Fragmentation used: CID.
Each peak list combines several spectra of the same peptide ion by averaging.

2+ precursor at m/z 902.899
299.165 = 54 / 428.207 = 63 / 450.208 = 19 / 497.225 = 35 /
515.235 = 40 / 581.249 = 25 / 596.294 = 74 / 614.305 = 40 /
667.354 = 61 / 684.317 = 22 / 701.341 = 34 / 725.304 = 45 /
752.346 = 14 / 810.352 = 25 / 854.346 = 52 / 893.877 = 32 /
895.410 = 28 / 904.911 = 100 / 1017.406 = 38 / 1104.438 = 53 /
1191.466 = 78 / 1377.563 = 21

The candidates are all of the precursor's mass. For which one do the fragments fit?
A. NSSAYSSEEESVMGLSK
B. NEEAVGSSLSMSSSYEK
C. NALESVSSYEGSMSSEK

Best fit: C
How many b and y ions match? 0 for A, 0 for B and 14 for C.

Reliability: 0.99
Peak annotations:
b3: 299.165
b4: 428.207
y4: 450.208
b5-H2O: 497.225
b5: 515.235
y5: 581.249
b6-H2O: 596.294
b6: 614.305
b7-NH3: 684.317
b7: 701.341
y7: 725.304
y15++: 810.352
y8: 854.346
p-H2O++: 893.877
y9: 1017.406
y10: 1104.438
y11: 1191.466
y13: 1377.563